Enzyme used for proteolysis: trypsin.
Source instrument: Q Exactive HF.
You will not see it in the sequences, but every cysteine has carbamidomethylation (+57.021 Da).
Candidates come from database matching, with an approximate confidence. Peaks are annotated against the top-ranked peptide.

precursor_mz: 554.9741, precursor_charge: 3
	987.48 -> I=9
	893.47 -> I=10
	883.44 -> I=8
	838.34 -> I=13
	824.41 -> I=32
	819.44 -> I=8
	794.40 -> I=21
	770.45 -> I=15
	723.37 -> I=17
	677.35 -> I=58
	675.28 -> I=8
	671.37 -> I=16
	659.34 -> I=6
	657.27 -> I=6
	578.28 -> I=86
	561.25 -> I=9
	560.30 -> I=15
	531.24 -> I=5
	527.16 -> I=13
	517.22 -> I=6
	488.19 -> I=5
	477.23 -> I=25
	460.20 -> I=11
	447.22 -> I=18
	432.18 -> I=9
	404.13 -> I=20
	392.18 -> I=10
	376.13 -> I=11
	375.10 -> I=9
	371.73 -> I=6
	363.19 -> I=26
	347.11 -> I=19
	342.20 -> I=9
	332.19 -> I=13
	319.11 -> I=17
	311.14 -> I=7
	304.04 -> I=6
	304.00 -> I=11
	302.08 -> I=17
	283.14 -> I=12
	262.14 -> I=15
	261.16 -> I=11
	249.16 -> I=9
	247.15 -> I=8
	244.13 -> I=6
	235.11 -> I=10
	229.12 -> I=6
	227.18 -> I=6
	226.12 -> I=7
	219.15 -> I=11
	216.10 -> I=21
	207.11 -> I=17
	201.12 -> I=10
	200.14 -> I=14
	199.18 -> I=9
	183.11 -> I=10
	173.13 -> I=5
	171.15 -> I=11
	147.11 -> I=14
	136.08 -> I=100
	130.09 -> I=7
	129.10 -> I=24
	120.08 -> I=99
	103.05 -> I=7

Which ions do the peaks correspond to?
147.11: y1 +K; 261.16: y2 +N; 332.19: y3 +A; 447.22: y4 +D; 560.30: y5 +I; 723.37: y6 +Y; 794.40: y7 +A; 893.47: y8 +V; 671.37: b6; 770.45: b7 +V; 129.10: y1-H2O; 130.09: y1-NH3; 244.13: y2-NH3; 392.18: YID internal; 136.08: imm Y

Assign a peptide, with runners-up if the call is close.
1. IKTVNDVVAYIDANK, almost certain, 99%

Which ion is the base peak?
What appears at m/z 136.08 is imm Y, namely the immonium ion of tyrosine.

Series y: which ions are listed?
y1, y2, y3, y4, y5, y6, y7 and y8.

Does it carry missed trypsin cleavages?
1, on the C-terminal side of K2.

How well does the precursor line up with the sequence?
The expected m/z is 554.9736, making the error +1.0 ppm.